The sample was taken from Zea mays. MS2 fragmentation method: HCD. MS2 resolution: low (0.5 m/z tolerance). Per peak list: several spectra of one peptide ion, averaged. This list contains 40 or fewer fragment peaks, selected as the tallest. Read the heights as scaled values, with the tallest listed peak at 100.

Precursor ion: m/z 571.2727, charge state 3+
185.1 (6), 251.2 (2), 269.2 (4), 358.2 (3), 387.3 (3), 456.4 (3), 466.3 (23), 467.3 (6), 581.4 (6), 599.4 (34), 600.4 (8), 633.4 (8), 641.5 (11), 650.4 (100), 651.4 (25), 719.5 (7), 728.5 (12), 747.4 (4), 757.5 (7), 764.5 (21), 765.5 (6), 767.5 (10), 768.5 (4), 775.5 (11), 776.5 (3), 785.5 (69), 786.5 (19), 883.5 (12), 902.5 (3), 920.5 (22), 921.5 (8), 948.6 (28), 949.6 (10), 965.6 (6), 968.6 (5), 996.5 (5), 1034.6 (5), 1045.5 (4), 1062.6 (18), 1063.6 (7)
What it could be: {"ERVVDEGYNPSYGAR": "90%"}
Calculated mass: 1710.7962 Da
Explained intensity: 80%
Backbone bonds with an ion: 6 of 14
Stretches of unproven order: E1-D5, P10-S11, Y12-R15
Peak labels:
mz,ion
466.3,y4
650.4,y6
764.5,y7
599.4,b5
728.5,b6
785.5,b7
948.6,b8
1062.6,b9
633.4,y6-NH3
747.4,y7-NH3
269.2,b2-NH3
581.4,b5-H2O
767.5,b7-H2O
1045.5,b9-NH3
456.4,a4
920.5,a8
600.4,b5 13C
651.4,y6 13C
765.5,y7 13C
786.5,b7 13C
949.6,b8 13C
1063.6,b9 13C